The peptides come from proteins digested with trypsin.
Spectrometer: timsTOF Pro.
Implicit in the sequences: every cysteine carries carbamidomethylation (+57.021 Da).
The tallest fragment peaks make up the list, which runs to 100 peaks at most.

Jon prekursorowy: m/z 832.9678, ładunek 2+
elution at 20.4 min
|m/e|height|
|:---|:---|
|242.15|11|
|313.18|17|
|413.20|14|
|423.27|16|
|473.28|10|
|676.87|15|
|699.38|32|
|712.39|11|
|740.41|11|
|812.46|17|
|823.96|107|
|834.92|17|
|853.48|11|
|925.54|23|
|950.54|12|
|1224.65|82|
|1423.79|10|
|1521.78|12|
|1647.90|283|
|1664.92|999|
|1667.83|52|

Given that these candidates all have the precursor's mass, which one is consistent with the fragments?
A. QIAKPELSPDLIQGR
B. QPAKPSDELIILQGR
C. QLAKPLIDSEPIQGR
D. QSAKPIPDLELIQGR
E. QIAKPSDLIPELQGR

E; QIAKPSDLIPELQGR. Series b and y, matched ions: 7 for A, 1 for B, 8 for C, 2 for D and 12 for E.

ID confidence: 99%
Annotated peaks: 1664.92 (prec), 823.96 (prec-H2O(2+)), 1224.65 (y11), 699.38 (y6), 925.54 (y8), 812.46 (y7), 313.18 (b3), 423.27 (b4-H2O), 676.87 (y12(2+)), 740.41 (b7), 242.15 (b2), 712.39 (y13(2+)), 853.48 (b8), 1423.79 (y13), 473.28 (y4)